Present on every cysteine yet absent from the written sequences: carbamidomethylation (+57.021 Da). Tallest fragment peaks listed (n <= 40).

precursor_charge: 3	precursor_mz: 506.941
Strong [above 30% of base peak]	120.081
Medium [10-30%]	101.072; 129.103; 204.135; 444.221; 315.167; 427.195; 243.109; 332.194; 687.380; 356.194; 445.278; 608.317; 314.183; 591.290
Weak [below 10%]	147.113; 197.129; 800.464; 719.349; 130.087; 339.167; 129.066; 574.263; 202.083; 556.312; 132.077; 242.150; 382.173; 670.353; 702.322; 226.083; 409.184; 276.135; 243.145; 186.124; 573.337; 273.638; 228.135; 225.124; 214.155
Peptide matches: {"KNSNFQLNQLQGK": 0.99}
Molecular formula: C65H107N21O21 | Bonds covered: 10 of 12 | Measured neutral mass: 1517.801 Da
Assignments: 101.072 imm Q, 120.081 imm F, 129.103 y(1)-H2O, 130.087 y(1)-NH3, 147.113 y(1), 186.124 y(2)-H2O, 202.083 internal NS, 204.135 y(2), 214.155 internal QL-CO, 228.135 internal LN, 242.150 internal QL, 243.109 internal NQ, 243.145 b(2), 276.135 internal FQ, 314.183 y(3)-H2O, 315.167 y(3)-NH3, 332.194 y(3), 356.194 internal QLN, 427.195 b(4)-NH3, 444.221 b(4), 445.278 y(4), 556.312 y(5)-NH3, 573.337 y(5), 574.263 b(5)-NH3, 591.290 b(5), 670.353 y(6)-NH3, 687.380 y(6), 702.322 b(6)-NH3, 719.349 b(6), 800.464 y(7)

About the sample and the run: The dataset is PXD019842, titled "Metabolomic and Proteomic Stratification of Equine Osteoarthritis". Organism: Equus caballus. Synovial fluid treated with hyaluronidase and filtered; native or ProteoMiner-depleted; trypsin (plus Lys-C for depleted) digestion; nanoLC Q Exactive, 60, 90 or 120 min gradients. The sample: material: synovial fluid; extract: native (no depletion). Digestion protease: trypsin. The mass spectrometer used for acquisition was Q Exactive.